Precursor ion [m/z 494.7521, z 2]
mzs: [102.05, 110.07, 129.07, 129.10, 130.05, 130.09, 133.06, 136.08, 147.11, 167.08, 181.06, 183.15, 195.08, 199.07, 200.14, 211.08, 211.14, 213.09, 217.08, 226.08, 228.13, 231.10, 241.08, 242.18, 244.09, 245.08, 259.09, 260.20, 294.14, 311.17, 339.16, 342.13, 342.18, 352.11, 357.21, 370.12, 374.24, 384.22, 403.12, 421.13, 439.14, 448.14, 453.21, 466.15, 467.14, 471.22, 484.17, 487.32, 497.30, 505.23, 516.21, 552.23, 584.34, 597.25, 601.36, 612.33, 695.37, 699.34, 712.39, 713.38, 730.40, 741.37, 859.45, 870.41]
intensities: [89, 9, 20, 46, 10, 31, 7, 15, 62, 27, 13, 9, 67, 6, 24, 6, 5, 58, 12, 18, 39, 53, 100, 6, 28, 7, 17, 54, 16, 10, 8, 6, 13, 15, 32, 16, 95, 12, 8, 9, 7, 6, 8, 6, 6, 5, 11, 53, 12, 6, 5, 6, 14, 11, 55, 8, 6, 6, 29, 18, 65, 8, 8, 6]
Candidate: EEENINLK (confidence 0.99)
Molecular formula: C41H69N11O17 | Calculated mass: 987.4873 Da | Explained intensity: 69% | Bonds covered: 7 of 7 | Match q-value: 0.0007 | Protein match: Major antigen-like (LOC116302485, A0A6P8ILG1) | Location: 1584-1591 | Neutral mass: 987.490 Da | Specificity: one end was not made by the enzyme | Order not shown by the fragments: none
Peak annotations:
a1+ 102.05
y1-H2O+ 129.10
y1-NH3+ 130.09
y1+ 147.11
int. NI-CO 200.14
int. EN-H2O 226.08
int. NI 228.13
a2+ 231.10
b2-H2O+ 241.08
y2-H2O+ 242.18
int. EN 244.09
b2+ 259.09
y2+ 260.20
int. NIN 342.18
y3-NH3+ 357.21
b3-H2O+ 370.12
y3+ 374.24
int. ENIN 471.22
b4-H2O+ 484.17
y4+ 487.32
y5-NH3+ 584.34
b5-H2O+ 597.25
y5+ 601.36
y6-H2O+ 712.39
y6-NH3+ 713.38
y6+ 730.40
y7+ 859.45

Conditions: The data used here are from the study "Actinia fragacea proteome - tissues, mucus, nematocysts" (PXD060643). Species sampled: Actinia fragacea. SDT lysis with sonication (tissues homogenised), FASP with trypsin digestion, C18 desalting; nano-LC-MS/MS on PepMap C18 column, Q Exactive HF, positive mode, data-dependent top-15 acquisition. Conditions of this sample: extract: SDT buffer protein extract, trypsin digest. The digest was prepared with trypsin. Mass spectrometer used: Q Exactive HF.